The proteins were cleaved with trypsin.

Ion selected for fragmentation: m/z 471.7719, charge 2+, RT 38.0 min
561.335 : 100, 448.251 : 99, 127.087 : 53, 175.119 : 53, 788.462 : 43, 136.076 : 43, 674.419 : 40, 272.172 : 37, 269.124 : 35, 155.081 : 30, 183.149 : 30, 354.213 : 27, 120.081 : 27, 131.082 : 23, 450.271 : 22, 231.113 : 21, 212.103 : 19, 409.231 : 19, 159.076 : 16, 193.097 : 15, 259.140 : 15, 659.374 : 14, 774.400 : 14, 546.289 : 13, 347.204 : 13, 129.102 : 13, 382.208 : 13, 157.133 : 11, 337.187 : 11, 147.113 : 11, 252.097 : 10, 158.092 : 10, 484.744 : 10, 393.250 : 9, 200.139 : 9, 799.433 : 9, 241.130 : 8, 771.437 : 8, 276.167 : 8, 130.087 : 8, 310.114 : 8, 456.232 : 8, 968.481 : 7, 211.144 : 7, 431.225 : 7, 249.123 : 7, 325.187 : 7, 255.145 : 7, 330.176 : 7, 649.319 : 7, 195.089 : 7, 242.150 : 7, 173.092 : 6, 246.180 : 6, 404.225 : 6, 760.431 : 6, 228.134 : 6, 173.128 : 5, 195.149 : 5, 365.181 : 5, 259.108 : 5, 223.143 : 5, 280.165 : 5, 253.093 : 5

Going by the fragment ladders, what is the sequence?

Precursor at m/z 471.7719 and 2+, hence neutral mass 941.529 Da.

The y ladder begins at 19.018 (water plus a proton) and is read from the C-terminus:
y1 175.119: +156.101 = R
y2 276.167: +101.048 = T
y3 347.204: +71.037 = A
y4 448.251: +101.047 = T
y5 561.335: +113.084 = L/I
y6 674.419: +113.084 = L/I
y7 788.462: +114.043 = N
Going from the last y ion to the whole peptide (MH+): 154.07 = a gap (could be G + P, in either order)

We read the b series from the N-terminus, starting from a proton (1.007):
b2 155.081: +154.074 = a gap (could be G + P, in either order)
b3 269.124: +114.043 = N
b4 382.208: +113.084 = L/I

Together the steps give <gap 154.074>NLLTATR, with each open stretch written as its mass. L = Leu or Ile.

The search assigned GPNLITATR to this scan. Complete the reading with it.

GP weighs 154.074, for the gap of 154.074.
Peptide mass: 941.529 Da (calculated).

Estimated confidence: 99%
Marked peaks:
mz,ion
127.087,a2+
155.081,b2+
158.092,y1-NH3+
173.092,TA internal
175.119,y1+
200.139,NL-CO internal
212.103,PN internal
228.134,NL internal
241.130,a3+
252.097,b3-NH3+
259.140,y2-NH3+
269.124,b3+
276.167,y2+
325.187,PNL internal
330.176,y3-NH3+
347.204,y3+
354.213,a4+
365.181,b4-NH3+
382.208,b4+
431.225,y4-NH3+
448.251,y4+
561.335,y5+
674.419,y6+
771.437,y7-NH3+
788.462,y7+